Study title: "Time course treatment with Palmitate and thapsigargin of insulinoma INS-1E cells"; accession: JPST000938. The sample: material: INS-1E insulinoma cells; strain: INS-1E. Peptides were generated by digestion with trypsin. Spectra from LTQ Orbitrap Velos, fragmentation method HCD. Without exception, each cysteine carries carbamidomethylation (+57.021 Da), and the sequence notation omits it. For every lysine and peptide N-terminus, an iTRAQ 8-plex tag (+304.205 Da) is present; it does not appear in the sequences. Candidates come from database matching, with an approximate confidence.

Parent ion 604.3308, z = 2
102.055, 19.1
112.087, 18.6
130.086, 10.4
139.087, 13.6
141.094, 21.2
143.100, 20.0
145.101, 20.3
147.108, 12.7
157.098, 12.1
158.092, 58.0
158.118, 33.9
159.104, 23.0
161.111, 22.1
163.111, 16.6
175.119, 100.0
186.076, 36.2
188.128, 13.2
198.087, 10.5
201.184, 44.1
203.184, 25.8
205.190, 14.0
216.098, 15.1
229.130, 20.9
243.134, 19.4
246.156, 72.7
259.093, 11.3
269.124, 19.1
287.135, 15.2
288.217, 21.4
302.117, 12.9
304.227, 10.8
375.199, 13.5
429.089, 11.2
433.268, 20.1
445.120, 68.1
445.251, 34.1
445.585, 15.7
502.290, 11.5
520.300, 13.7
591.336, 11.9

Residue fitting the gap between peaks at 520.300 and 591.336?
Taking the difference yields 71.036, in agreement with alanine (A), residue mass 71.037.

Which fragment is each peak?
175.119  y1
246.156  y2
375.199  y3
433.268  b1
520.300  b2
591.336  b3
158.092  y1-17
229.130  y2-17
502.290  b2-18
102.055  imm E
112.087  imm R-17

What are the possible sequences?
* QSALEEAR | confident

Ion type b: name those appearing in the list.
b1, b2 and b3.